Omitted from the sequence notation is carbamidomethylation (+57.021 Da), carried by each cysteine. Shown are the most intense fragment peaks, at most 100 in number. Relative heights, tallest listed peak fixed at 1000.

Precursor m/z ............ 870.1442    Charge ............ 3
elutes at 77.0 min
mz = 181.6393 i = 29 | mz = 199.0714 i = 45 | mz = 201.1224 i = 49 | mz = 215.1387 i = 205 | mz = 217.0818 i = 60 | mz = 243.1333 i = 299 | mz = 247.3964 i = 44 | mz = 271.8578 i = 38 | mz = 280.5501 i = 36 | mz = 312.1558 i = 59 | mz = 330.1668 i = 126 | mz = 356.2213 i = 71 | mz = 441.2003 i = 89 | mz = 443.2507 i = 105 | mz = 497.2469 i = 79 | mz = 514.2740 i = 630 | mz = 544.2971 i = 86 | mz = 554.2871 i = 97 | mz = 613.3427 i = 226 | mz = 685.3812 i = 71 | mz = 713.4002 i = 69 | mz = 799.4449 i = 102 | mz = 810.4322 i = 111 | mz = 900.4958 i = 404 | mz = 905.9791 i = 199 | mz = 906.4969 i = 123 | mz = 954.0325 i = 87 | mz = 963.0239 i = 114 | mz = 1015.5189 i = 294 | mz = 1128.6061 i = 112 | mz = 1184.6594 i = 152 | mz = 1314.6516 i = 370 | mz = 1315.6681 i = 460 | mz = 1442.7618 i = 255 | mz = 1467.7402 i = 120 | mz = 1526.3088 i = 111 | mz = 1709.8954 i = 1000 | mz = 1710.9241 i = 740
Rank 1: IELSELLTPGLKGELDTSVVPNGAR, probability 99%
PTMs: none | Formula: C114H194N30O39 | Monoisotopic mass: 2607.4119 Da | Precursor mass error: -0.5 ppm | Backbone bonds with an ion: 14 of 24
Fragment ions: [(199.07, "int SE-H2O"), (201.12, "int LS"), (215.14, "a2"), (217.08, "int SE"), (243.13, "b2"), (312.16, "int ELS-H2O"), (330.17, "int ELS"), (356.22, "b3"), (443.25, "b4"), (497.25, "y5-NH3"), (514.27, "y5"), (554.29, "b5-H2O"), (613.34, "y6"), (685.38, "b6"), (799.44, "y8"), (900.50, "y9"), (905.98, "y18++"), (954.03, "y19-NH3++"), (1015.52, "y10"), (1128.61, "y11"), (1314.65, "y13"), (1442.76, "y14"), (1709.90, "y17")]

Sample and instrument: This one is from Candida albicans. The sample: strain: T0; genotype: wild type; material: cells; medium: YPD; time: exponential phase (OD 1.0-1.5). Proteolysis was carried out with trypsin. Instrument = Q Exactive.